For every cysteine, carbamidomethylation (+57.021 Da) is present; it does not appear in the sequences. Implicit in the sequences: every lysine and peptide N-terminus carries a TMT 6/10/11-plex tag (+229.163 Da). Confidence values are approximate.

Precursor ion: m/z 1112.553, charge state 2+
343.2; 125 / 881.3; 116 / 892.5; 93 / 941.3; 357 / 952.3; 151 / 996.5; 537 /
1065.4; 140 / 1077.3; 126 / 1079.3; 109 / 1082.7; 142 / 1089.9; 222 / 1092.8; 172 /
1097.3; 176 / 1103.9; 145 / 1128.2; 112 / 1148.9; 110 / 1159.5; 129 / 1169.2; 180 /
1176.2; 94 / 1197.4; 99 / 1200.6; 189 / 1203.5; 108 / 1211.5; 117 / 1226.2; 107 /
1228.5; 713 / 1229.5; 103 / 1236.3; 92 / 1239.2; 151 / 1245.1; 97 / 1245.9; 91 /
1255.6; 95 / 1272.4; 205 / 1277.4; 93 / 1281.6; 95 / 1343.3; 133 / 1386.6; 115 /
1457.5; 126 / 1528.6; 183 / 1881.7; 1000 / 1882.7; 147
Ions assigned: [(952.3, "y7"), (1065.4, "y8"), (1228.5, "y9"), (1457.5, "y11"), (1528.6, "y12"), (1881.7, "y15"), (941.3, "y15^2"), (343.2, "b1"), (881.3, "b6"), (996.5, "b7"), (1159.5, "b8"), (1386.6, "b10"), (1211.5, "y9-17"), (1255.6, "b9-17"), (1229.5, "y9 13C"), (1882.7, "y15 13C")]
Likeliest peptide: LPQQANDYLNSFNWER
Probability: 99%
PTMs: only the fixed ones; Order taken from the database: P2-Q4, S11-R16

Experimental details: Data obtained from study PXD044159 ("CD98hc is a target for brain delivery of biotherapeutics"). This one is from Homo sapiens. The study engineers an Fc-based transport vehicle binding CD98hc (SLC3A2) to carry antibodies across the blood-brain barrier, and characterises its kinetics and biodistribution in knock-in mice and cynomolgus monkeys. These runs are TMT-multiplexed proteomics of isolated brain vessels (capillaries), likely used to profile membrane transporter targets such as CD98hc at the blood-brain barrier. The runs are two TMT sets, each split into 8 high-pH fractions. Peptides were generated by digestion with trypsin. Acquisition: CID on Orbitrap Fusion. Fragments were measured at unit resolution, so match them within 0.5 m/z.